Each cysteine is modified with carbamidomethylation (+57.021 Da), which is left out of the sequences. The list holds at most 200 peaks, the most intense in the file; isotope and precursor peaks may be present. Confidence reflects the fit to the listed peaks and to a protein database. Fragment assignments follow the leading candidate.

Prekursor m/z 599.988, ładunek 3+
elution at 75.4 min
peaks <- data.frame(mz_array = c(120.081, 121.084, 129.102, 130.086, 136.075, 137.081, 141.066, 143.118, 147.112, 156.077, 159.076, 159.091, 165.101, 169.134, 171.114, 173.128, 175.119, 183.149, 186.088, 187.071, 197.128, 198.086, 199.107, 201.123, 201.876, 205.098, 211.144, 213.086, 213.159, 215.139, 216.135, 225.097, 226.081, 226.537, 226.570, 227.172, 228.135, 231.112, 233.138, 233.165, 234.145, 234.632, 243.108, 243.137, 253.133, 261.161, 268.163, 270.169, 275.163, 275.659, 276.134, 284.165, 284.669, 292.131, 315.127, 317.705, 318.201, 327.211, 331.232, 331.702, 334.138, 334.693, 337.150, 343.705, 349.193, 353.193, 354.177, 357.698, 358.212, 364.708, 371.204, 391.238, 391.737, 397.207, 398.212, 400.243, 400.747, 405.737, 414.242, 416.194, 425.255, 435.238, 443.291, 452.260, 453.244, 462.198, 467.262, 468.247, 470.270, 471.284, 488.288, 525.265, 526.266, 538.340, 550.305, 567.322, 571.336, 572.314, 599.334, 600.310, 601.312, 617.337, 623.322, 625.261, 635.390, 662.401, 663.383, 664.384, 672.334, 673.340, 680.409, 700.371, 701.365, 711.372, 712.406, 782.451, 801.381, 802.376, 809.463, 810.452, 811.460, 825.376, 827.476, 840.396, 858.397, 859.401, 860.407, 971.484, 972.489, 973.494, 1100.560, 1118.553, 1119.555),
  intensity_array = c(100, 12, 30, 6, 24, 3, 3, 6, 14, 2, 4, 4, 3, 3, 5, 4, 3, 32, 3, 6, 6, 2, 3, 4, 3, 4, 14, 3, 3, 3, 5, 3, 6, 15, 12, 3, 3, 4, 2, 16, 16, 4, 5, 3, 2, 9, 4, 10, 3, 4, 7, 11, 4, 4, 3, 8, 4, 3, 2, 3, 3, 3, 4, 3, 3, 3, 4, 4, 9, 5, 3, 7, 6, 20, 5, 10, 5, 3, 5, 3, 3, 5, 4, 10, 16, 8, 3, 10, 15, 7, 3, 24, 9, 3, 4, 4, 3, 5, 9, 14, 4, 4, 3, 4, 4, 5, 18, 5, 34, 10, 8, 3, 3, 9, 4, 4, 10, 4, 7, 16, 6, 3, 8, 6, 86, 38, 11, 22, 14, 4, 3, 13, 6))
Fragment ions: y1 +K = 147.112, y2 +S = 234.145, y3 +Y = 397.207, y3++ = 199.107, y4 +A = 468.247, y5 +G = 525.265, y6 +F = 672.334, y7 +E = 801.381, y8 +G = 858.397, y9 +L = 971.484, y10 +F = 1118.553, b2 +QN = 243.108, b3 +K = 371.204, b4 +V = 470.270, b5 +P = 567.322, b5++ = 284.165, b6 +I = 680.409, b7 +F = 827.476, b7++ = 414.242, y1-H2O = 129.102, y1-NH3 = 130.086, y2-H2O = 216.135, y8-H2O = 840.396, b2-H2O = 225.097, b2-NH3 = 226.081, b3-H2O = 353.193, b3-NH3 = 354.177, b4-H2O = 452.260, b4-NH3 = 453.244, b5-NH3 = 550.305, b5-H2O++ = 275.163, b6-H2O = 662.401, b6-NH3 = 663.383, b6-H2O++ = 331.702, b7-H2O = 809.463, b7-NH3 = 810.452, internal-LG-CO = 143.118, internal-GE-CO = 159.076, internal-VP-CO = 169.134, internal-LG = 171.114, internal-PI-CO = 183.149, internal-GE = 187.071, internal-VP = 197.128, internal-FG = 205.098, internal-PI = 211.144, internal-IF-CO = 233.165, internal-IF = 261.161, internal-FGA = 276.134, internal-GAY = 292.131, internal-GEF = 334.138, internal-PIF = 358.212, F immonium = 120.081, Y immonium = 136.075, F immonium 13C = 121.084, Y immonium 13C = 137.081, b5++ 13C = 284.669, y3 13C = 398.212, y5 13C = 526.266, b6-NH3 13C = 664.384, y6 13C = 673.340, b7-NH3 13C = 811.460, y8 13C = 859.401, y8 13C2 = 860.407, y9 13C = 972.489, y9 13C2 = 973.494, y10 13C = 1119.555
Candidate peptides:
  QNKVPIFLGEFGAYSK [firm]
Calculated monoisotopic mass: 1796.9461 Da | Explained intensity: 74% | Protein's organism: Fervidobacterium pennivorans | Precursor neutral mass: 1796.942 Da | Residues the ladder does not order: Q1-N2

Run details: The specimen is from Fervidobacterium pennivorans DSM 9078. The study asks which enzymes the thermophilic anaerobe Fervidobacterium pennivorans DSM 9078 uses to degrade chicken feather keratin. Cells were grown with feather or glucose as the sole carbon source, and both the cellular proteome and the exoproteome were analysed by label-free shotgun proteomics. The digestion used trypsin. Spectra from Orbitrap Exploris 480.